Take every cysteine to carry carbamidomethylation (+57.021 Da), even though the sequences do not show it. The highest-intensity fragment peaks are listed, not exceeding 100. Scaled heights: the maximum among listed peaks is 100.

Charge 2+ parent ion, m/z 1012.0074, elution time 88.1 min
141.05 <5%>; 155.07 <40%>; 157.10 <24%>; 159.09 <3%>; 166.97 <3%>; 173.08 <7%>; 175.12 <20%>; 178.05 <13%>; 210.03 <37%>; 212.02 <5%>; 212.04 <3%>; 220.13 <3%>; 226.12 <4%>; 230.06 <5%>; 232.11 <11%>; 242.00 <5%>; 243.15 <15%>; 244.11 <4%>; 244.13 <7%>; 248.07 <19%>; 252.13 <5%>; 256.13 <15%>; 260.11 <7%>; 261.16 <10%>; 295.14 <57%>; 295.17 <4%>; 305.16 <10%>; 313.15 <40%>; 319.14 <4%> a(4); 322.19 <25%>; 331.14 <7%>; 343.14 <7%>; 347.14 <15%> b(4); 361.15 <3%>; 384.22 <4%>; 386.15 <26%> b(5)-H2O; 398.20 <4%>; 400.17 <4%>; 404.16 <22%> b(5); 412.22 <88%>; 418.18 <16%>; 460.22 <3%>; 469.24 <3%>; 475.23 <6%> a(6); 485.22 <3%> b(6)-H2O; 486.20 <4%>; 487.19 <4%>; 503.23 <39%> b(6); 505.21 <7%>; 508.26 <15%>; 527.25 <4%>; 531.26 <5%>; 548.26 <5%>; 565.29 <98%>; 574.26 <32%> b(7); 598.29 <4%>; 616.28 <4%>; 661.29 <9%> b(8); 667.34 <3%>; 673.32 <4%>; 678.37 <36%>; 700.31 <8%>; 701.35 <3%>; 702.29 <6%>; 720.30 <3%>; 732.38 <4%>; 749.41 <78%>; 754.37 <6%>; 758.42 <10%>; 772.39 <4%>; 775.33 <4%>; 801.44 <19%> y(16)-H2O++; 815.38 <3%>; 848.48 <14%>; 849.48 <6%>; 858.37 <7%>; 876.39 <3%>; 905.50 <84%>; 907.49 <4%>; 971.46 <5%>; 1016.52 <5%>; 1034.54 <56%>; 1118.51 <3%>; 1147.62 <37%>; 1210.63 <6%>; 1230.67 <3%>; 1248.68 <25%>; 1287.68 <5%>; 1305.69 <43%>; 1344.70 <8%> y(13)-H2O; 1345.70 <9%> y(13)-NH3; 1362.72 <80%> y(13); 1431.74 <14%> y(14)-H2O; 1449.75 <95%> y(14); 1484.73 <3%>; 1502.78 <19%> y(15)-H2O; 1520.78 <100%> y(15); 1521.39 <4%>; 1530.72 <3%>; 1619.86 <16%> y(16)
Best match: MGSAGVASSSSDVAISALREK (90%)
Modifications: none
Molecular formula: C82H143N25O32S
Theoretical neutral mass: 2022.0052 Da
Error: -2.4 ppm
Intensity explained: 30%
Bond coverage: 5 of 20
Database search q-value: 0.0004
Order not fixed by the main ion series: M1-A4, S9-K21

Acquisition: The sample comes from Arabidopsis thaliana. Recorded for this sample: strain: Col-0; material: seedlings; time: 2 weeks old. Digestion protease: trypsin. Fragmentation by HCD; spectra measured on Q Exactive.